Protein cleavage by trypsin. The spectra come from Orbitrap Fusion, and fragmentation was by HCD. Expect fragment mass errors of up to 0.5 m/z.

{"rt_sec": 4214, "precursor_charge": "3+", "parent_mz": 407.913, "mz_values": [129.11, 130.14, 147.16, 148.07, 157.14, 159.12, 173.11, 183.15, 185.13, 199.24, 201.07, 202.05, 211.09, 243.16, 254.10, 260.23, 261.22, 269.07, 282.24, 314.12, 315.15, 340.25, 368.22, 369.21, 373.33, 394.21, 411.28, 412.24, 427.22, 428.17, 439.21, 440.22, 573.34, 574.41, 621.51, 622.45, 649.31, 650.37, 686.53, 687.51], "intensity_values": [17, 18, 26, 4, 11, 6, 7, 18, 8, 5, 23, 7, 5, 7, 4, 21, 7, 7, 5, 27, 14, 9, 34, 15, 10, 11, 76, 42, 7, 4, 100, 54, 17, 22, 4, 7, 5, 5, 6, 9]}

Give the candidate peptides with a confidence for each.
1. RPGGAPLAELLK	very strong, 99%

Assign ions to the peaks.
ion	m/z
y1	147.16
y2	260.23
y3	373.33
y5	573.34
y6	686.53
b2	254.10
b4	368.22
b5	439.21
b7	649.31
y1-NH3	130.14
y2-NH3	243.16
a4	340.25
a5	411.28
a1 or y1-H2O	129.11

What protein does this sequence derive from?
Uncharacterized protein (AB1Y20_020885, A0AB34JUU1), residues 337 to 348.